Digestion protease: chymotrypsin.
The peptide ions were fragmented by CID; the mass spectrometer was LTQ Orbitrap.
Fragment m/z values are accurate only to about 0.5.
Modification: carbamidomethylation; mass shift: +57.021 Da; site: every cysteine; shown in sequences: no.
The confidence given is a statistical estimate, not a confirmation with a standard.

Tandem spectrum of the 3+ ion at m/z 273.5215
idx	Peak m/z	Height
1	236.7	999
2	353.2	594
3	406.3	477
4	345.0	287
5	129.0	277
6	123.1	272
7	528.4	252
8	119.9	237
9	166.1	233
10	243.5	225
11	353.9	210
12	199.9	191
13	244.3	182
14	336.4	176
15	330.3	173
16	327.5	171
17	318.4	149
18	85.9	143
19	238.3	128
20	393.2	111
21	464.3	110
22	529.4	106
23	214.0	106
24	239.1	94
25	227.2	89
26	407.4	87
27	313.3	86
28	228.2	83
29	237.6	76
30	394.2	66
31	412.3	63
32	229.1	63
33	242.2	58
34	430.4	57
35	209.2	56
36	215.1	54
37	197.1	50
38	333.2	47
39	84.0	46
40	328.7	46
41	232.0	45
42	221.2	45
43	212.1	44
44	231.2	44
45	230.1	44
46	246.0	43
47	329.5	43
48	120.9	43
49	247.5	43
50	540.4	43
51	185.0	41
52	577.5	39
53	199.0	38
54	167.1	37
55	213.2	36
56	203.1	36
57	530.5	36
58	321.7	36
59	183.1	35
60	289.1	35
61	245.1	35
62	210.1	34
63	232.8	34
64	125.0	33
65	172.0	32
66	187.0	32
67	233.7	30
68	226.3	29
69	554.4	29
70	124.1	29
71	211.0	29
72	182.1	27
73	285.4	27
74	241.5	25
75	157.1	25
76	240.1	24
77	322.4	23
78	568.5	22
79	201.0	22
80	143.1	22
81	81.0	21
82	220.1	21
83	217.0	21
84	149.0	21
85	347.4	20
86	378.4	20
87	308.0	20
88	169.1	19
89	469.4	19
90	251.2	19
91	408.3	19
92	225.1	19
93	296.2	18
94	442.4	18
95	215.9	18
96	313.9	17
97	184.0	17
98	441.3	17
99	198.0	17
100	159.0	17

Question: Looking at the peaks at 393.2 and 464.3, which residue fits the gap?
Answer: Taking the difference yields 71.1, in agreement with alanine (A), residue mass 71.0.

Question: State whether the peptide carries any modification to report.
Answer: None to report.

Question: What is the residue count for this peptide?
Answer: Peptide length = 7 residues.

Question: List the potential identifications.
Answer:
  LKIAKVF (0.99)

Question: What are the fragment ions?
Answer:
119.9 → imm F
166.1 → y1
214.0 → b4^2
242.2 → b2
318.4 → b6-H2O^2
327.5 → b6^2
353.2 → y6^2
393.2 → y3
464.3 → y4
554.4 → b5

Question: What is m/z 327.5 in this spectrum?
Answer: The peak at m/z 327.5 comes from b6^2, that is, the first 6 residues (LKIAKV), charge 2+.

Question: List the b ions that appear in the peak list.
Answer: b2, b4, b5 and b6.

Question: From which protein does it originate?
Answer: Chymotrypsinogen B2 (CTRB2, Q6GPI1), residues 101 to 107 (shared; other genes: 2).